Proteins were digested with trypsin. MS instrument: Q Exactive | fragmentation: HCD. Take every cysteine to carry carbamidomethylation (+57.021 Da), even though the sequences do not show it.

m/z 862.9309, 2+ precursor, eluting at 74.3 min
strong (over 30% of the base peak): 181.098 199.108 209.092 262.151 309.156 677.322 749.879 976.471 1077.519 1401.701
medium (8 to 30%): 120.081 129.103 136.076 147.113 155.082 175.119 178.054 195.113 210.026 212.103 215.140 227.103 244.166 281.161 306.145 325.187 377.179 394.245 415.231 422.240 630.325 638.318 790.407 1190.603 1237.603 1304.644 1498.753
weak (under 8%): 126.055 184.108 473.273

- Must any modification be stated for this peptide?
  Nope.

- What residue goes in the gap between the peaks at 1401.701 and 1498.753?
  Spacing 97.052 -> proline (P), residue mass 97.053.

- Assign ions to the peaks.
  175.119 y(1)
262.151 y(2)
377.179 y(3)
677.322 y(6)
790.407 y(7)
976.471 y(9)
1077.519 y(10)
1190.603 y(11)
1304.644 y(12)
1401.701 y(13)
1498.753 y(14)
749.879 y(14) 2+
227.103 b(2)
209.092 b(2)-H2O
306.145 b(3)-H2O
630.325 b(6)-H2O
199.108 a(2)
184.108 int(PN-CO)
195.113 int(PP)
212.103 int(PN)
215.140 int(LT)
309.156 int(PPN)
325.187 int(PNL)
422.240 int(PPNL)
638.318 int(PPNLTD)

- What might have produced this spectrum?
  EPPPNLTDAISNVDSR - near certain